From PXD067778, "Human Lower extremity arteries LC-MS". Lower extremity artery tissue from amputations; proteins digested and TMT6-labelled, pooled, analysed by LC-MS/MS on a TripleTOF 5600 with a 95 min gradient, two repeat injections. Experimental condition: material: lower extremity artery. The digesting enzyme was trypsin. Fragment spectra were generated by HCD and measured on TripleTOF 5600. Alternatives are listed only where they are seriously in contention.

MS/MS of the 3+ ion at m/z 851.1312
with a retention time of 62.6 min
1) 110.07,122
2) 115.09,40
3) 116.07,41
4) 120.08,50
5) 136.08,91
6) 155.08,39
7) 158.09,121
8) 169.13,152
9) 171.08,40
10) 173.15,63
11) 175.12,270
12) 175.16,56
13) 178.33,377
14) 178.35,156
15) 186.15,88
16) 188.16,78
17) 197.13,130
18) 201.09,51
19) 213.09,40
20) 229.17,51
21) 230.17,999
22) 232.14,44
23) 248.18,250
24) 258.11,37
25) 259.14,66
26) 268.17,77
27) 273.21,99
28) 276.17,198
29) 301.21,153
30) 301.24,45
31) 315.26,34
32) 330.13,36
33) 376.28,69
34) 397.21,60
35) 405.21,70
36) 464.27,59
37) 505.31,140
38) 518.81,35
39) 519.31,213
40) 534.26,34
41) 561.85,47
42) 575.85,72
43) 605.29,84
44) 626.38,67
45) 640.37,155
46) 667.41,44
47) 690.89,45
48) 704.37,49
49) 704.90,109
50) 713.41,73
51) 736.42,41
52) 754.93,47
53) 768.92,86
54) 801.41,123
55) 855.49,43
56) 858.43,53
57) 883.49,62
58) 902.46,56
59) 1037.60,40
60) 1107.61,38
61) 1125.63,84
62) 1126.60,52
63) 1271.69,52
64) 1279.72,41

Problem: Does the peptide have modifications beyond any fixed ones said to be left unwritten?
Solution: Yes, a TMT 6/10/11-plex tag on the N-terminus and a TMT 6/10/11-plex tag on K3.

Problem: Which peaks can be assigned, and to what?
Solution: 175.12 = y1+ +R; 276.17 = y2+ +T; 405.21 = y3+ +E; 534.26 = y4+ +E; 605.29 = y5+ +A; 704.37 = y6+ +V; 801.41 = y7+ +P; 902.46 = y8+ +T; 301.21 = b1+ +[TMT6plex]-A; 464.27 = b2+ +Y; 1037.60 = b5+ +K[TMT6plex]SE; 519.31 = b5++; 575.85 = b6++ +L; 640.37 = b7++ +E; 704.90 = b8++ +E; 768.92 = b9++ +Q; 158.09 = y1-NH3+; 259.14 = y2-NH3+; 273.21 = a1+; 268.17 = internal-PVA; 330.13 = internal-AEE; 397.21 = internal-PVAE; 136.08 = Y immonium; 230.17 = tag ion

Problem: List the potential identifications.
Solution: [TMT6plex]-AYK[TMT6plex]SELEEQLTPVAEETR
Estimated confidence: 0.99
Could also be: nothing close

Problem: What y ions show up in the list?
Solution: y1, y2, y3, y4, y5, y6, y7 and y8.

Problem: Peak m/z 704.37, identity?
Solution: That peak, m/z 704.37, is y6+: the last 6 residues (VAEETR), charge 1+.